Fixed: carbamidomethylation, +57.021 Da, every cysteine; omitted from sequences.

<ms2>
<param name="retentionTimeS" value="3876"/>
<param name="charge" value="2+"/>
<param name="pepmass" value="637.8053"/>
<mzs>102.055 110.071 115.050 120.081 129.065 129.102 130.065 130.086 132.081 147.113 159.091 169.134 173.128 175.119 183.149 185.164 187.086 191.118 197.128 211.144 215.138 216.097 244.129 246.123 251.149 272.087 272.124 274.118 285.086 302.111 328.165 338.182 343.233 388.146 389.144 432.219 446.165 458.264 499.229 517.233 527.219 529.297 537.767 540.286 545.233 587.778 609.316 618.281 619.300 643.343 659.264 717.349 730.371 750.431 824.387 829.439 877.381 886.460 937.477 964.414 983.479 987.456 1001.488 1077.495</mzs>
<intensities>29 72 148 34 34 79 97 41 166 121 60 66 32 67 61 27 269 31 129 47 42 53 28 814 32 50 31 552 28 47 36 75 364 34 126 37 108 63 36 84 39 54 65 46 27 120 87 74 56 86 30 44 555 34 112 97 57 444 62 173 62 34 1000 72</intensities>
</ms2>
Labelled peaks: y(1)-18 at 129.102, y(1)-17 at 130.086, y(1) at 147.113, immonium W at 159.091, int(PV-28) at 169.134, int(PV) at 197.128, int(GVS) at 244.129, a(2) at 246.123, int(DGV) at 272.124, b(2) at 274.118, int(WD) at 302.111, y(3) at 343.233, int(SNAD) at 388.146, b(3) at 389.144, b(4) at 446.165, y(4) at 458.264, b(5)-18 at 527.219, y(5) at 529.297, b(5) at 545.233, y(6) at 643.343, y(7) at 730.371, y(8) at 829.439, y(9) at 886.460, y(10)-18 at 983.479, y(10) at 1001.488
Potential peptides:
1. SWDGVSNADPVK: 99%
Mods: none
Molecular formula: C55H83N15O20
Bond coverage: 9 of 11
Precursor neutral mass: 1273.596 Da
Order not fixed by the main ion series: S1-W2, P10-V11

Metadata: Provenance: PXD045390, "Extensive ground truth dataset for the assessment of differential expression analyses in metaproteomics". Digest: trypsin. Fragmentation was carried out by HCD, with Orbitrap Exploris 480 as the instrument.